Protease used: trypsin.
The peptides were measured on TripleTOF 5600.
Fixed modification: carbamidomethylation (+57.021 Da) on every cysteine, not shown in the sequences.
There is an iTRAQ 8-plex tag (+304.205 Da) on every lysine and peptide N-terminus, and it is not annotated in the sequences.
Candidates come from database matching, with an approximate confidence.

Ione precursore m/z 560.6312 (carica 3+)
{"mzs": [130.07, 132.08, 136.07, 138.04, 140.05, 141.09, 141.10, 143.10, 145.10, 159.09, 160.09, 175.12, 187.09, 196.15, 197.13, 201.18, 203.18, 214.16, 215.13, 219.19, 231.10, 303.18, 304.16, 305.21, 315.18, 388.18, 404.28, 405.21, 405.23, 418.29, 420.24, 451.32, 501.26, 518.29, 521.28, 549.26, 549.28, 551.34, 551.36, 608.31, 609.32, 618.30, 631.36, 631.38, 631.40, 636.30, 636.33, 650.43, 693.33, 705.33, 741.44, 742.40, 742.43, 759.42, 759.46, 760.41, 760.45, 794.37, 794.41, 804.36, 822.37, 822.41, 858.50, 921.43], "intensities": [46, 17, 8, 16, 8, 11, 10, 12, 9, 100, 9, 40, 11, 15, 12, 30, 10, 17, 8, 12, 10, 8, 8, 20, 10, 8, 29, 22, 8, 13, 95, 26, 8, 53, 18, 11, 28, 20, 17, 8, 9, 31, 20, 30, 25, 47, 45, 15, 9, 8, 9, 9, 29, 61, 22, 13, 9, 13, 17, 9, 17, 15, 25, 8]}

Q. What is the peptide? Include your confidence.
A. DESWVQLLTER
ID confidence: 0.99
Lower-ranked matches: none

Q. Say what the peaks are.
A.
mz,ion
175.12,y1
304.16,y2
405.21,y3
518.29,y4
631.38,y5
759.42,y6
858.50,y7
420.24,b1
549.28,b2
636.33,b3
388.18,y3-NH3
501.26,y4-NH3
741.44,y6-H2O
742.40,y6-NH3
618.30,b3-H2O
521.28,a2
231.10,TE internal
159.09,W immonium

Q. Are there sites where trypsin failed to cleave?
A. No missed sites.

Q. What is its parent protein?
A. Proteasome activator subunit 4 (Ahy_A01g004510, A0A445EW91), residues 1501 to 1511 (shared; other genes: 1).